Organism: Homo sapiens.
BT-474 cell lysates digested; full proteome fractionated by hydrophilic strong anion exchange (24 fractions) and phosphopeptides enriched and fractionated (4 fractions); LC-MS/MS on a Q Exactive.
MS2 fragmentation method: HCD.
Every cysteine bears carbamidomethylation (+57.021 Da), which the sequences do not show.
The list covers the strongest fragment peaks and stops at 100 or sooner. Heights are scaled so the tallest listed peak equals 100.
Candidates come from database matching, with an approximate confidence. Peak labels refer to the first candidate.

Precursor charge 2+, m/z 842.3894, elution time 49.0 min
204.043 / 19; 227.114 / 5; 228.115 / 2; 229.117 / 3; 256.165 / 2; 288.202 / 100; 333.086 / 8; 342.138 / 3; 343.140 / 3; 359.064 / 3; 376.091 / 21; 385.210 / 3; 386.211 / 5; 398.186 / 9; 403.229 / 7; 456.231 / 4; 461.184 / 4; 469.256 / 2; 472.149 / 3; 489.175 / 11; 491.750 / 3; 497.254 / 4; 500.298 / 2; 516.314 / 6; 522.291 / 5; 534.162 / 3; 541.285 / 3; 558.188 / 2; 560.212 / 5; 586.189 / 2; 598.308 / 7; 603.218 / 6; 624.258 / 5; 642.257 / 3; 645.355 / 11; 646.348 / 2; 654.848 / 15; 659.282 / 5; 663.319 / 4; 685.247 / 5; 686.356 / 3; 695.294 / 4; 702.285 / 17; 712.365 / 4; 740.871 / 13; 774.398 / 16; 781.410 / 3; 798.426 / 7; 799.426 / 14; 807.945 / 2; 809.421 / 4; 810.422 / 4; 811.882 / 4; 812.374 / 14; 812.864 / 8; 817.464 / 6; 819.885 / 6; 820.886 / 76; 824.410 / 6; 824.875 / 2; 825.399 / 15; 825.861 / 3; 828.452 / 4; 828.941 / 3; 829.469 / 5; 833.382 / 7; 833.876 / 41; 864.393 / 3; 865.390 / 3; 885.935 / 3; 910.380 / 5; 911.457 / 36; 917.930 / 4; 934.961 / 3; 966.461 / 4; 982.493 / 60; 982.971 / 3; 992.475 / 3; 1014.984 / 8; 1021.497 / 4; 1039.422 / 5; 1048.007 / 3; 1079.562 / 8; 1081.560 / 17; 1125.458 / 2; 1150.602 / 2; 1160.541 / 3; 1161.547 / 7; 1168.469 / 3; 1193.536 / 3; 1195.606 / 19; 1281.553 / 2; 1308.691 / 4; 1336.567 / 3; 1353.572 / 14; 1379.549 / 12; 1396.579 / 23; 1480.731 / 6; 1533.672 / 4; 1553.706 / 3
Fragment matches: b1 at 204.043; int(DL) at 229.117; y2 at 288.202; b3 at 376.091; y3 at 403.229; y7++ at 456.231; a4 at 461.184; b4 at 489.175; y8++ at 491.750; y4 at 516.314; y9++ at 541.285; b5-NH3 at 586.189; y10++ at 598.308; b5 at 603.218; y5 at 645.355; y11++ at 654.848; b6 at 702.285; y12++ at 712.365; y13++ at 740.871; y6 at 774.398; parent-H2O++ at 833.382; parent-NH3++ at 833.876; b8 at 910.380; y7 at 911.457; y8 at 982.493; b9 at 1039.422; y9 at 1081.560; b10 at 1168.469; y10 at 1195.606; b11 at 1281.553; y11 at 1308.691; b12-NH3 at 1379.549; b12 at 1396.579; y13 at 1480.731
Peptide matches:
1. [Carbamyl]-CGDLNVAHEEIDLR [99%]
Modifications: carbamylation on the N-terminus; Calculated mass: 1682.7682 Da; Bond coverage: 12 of 13; Residues whose order the peaks leave open: L13-R14